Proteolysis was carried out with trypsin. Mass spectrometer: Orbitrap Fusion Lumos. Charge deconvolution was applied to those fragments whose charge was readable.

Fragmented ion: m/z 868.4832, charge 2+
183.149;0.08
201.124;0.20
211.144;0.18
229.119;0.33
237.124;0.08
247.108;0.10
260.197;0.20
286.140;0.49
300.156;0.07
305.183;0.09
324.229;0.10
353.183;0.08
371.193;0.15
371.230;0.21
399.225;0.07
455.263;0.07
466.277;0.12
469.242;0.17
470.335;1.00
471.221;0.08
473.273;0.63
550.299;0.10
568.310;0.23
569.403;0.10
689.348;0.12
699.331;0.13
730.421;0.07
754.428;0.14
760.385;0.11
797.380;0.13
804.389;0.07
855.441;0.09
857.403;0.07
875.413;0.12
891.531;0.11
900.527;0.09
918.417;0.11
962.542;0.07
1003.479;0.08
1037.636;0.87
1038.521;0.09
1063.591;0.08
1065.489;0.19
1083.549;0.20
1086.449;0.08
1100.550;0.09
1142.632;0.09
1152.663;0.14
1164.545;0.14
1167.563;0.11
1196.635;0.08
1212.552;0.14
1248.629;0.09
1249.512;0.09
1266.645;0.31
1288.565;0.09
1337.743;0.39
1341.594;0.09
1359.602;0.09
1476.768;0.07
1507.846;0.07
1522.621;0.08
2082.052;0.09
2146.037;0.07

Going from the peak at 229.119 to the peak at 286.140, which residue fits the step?
The residue mass of glycine (G) is 57.021, which matches the gap of 57.021.

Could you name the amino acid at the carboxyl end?
Lysine (K)

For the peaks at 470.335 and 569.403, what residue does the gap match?
Taking the difference yields 99.068, in agreement with valine (V), residue mass 99.068.

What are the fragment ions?
260.197 = y2 +IK, 470.335 = y4 +PL, 569.403 = y5 +V, 1037.636 = y9, 1152.663 = y10 +D, 1337.743 = y12 +AN, 1507.846 = y14 +GL, 754.428 = y14(2+), 229.119 = b2 +VE, 286.140 = b3 +G, 399.225 = b4 +L, 699.331 = b7 +AND, 1167.563 = b11, 1266.645 = b12 +V, 1476.768 = b14 +PL, 1248.629 = b12-H2O, 201.124 = a2, 371.230 = a4, 183.149 = internal PL-CO, 211.144 = internal PL, 300.156 = internal EGL, 324.229 = internal PLI, 371.193 = internal EGLA, 469.242 = internal PENK, 568.310 = internal PENKV

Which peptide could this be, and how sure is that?
* VEGLANDPENKVPLIK - 99%

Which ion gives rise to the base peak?
m/z 470.335 represents y4, namely the last 4 residues (PLIK), charge 1+.

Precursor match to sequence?
Calc. m/z 868.4831, error +0.1 ppm.

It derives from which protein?
Small ribosomal subunit protein eS12 (RPS12, P48589), residues 75 to 90.